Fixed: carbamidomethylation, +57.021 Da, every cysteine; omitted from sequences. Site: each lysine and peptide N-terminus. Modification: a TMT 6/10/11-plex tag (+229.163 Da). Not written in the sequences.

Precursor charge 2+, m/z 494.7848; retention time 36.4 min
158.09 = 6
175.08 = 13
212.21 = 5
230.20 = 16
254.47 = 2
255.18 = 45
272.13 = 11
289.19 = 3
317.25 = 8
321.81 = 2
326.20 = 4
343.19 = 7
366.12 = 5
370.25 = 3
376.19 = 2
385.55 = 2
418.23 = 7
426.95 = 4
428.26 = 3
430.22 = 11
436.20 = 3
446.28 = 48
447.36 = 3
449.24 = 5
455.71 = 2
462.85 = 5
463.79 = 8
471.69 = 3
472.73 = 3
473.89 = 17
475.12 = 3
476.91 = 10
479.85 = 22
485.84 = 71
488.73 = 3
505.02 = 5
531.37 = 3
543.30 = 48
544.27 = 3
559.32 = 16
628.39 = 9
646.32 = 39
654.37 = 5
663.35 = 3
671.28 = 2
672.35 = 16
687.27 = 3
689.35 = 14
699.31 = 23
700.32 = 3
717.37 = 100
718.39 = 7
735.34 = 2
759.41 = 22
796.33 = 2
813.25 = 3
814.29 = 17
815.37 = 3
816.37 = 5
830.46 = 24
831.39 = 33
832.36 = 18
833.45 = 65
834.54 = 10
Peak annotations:
- 175.08: y1
- 272.13: y2
- 343.19: y3
- 430.22: y4
- 543.30: y5
- 672.35: y6
- 317.25: b1
- 446.28: b2
- 559.32: b3
- 646.32: b4
- 717.37: b5
- 814.29: b6
- 158.09: y1-NH3
- 326.20: y3-NH3
- 654.37: y6-H2O
- 428.26: b2-H2O
- 628.39: b4-H2O
- 699.31: b5-H2O
- 796.33: b6-H2O
- 289.19: a1
- 418.23: a2
- 531.37: a3
- 689.35: a5
- 485.84: parent-H2O++
- 447.36: b2 M+1
- 544.27: y5 M+1
- 700.32: b5-H2O M+1
- 718.39: b5 M+1
- 815.37: b6 M+1
Leading candidate: SELSAPR (confident, 99%)
Modifications: only the fixed ones; Share of listed intensity explained: 58%; Bond coverage: 6 of 6

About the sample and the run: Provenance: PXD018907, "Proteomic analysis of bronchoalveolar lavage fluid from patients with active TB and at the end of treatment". The sample was obtained from Homo sapiens. The sample: material: bronchoalveolar lavage fluid supernatant; mixed groups: active TB pretreatment and end of treatment in one TMT set; extract: albumin and IgG depleted, C18 StageTip fractionated peptides; fraction: fraction 2. Enzyme: trypsin. Mass spectrometer Orbitrap Fusion Lumos, fragmentation CID. The fragment scans are low resolution (about ±0.5 m/z).